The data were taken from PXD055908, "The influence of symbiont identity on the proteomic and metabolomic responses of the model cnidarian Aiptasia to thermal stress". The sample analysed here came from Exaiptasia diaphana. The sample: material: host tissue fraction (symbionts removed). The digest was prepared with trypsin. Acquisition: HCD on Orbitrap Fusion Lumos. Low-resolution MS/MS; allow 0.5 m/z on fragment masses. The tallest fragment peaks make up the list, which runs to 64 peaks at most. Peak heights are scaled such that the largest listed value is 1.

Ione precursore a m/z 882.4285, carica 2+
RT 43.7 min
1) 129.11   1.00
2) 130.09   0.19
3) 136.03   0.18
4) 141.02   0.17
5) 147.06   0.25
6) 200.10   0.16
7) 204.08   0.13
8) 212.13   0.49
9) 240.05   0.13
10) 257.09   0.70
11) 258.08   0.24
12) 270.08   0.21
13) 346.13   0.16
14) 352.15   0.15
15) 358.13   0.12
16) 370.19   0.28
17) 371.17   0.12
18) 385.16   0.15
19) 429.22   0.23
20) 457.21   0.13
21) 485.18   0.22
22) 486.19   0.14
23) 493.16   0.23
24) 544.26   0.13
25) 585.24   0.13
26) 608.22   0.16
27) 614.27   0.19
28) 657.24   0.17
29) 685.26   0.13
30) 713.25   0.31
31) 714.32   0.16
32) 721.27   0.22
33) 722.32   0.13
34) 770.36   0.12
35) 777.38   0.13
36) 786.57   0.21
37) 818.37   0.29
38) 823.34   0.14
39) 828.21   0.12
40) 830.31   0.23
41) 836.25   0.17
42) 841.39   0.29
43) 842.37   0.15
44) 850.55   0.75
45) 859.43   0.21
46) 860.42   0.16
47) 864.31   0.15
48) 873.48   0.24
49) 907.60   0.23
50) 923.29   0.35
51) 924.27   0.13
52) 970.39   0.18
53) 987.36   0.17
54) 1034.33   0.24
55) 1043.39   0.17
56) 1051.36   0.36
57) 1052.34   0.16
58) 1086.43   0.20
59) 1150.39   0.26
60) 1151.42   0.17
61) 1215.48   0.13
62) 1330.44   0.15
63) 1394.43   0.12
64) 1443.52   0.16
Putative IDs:
- (cam)-AKLDEVQSDLDM(ox)AQK, probability 70%
What each peak is: 147.06 [y1], 346.13 [y3], 493.16 [y4], 608.22 [y5], 721.27 [y6], 836.25 [y7], 923.29 [y8], 1051.36 [y9], 1150.39 [y10], 1394.43 [y12], 257.09 [b2], 370.19 [b3], 485.18 [b4], 614.27 [b5], 713.25 [b6], 841.39 [b7], 1043.39 [b9], 1034.33 [y9-NH3], 240.05 [b2-NH3], 352.15 [b3-H2O], 823.34 [b7-H2O], 457.21 [a4], 685.26 [a6], 129.11 [b1 or y1-H2O], 818.37 [y14(2+) or y7-H2O], 873.48 [precursor-H2O(2+)], 714.32 [b6 iso1], 722.32 [y6 iso1], 842.37 [b7 iso1], 924.27 [y8 iso1], 1052.34 [y9 iso1], 1151.42 [y10 iso1]